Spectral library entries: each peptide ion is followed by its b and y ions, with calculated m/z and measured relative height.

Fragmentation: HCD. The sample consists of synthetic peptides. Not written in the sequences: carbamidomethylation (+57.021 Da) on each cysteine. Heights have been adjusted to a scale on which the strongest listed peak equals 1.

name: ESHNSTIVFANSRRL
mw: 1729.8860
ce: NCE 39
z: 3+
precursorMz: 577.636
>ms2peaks
132.102	0.13 <y1>
217.082	0.02 <b2>
288.203	0.07 <y2>
354.141	0.11 <b3>
358.712	0.03 <y6^2>
432.246	0.09 <y7^2>
468.184	0.02 <b4>
481.780	0.19 <y8^2>
531.336	0.02 <y4>
538.322	0.11 <y9^2>
588.846	0.18 <y10^2>
632.362	0.67 <y11^2>
645.379	0.02 <y5>
689.383	1.00 <y12^2>
716.416	0.05 <y6>
757.913	0.09 <y13^2>
801.429	0.02 <y14^2>
863.485	0.09 <y7>
962.553	0.07 <y8>
1075.637	0.02 <y9>
END

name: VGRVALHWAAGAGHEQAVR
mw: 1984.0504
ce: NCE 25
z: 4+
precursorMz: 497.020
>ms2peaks
157.097	0.01 <b2>
175.119	0.11 <y1>
242.156	0.02 <b5^2>
274.187	0.02 <y2>
301.666	0.02 <y5^2>
345.224	0.11 <y3>
367.227	0.68 <b7^2>
370.196	0.10 <y6^2>
398.707	0.06 <y7^2>
418.211	0.10 <y12^3>
434.225	0.04 <y8^2>
460.267	0.45 <b8^2>
461.918	0.18 <b14^3>
462.736	0.23 <y9^2>
463.897	0.18 <y13^3>
473.283	0.18 <y4>
495.785	0.40 <b9^2>
498.254	0.79 <y10^2>
504.932	0.23 <b15^3>
525.271	0.03 <y15^3>
531.304	0.13 <b10^2>
533.773	1.00 <y11^2>
547.618	0.09 <b16^3>
558.294	0.03 <y16^3>
559.815	0.07 <b11^2>
571.297	0.04 <b17^3>
595.333	0.03 <b12^2>
596.388	0.25 <b6>
602.326	0.23 <y5>
604.320	0.03 <b18^3>
623.844	0.18 <b13^2>
626.813	0.63 <y12^2>
629.335	0.04 <y18^3>
692.373	0.04 <b14^2>
695.342	0.03 <y13^2>
733.447	0.30 <b7>
739.385	0.02 <y6>
796.406	0.05 <y7>
924.465	0.02 <y9>
END

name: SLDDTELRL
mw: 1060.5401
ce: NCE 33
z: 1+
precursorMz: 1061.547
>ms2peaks
201.123	0.06 <b2>
288.203	0.12 <y2>
316.150	0.05 <b3>
401.287	0.45 <y3>
431.177	0.07 <b4>
532.225	0.09 <b5>
631.377	1.00 <y5>
661.268	0.11 <b6>
746.404	0.74 <y6>
774.352	0.05 <b7>
861.431	0.07 <y7>
930.453	0.23 <b8>
END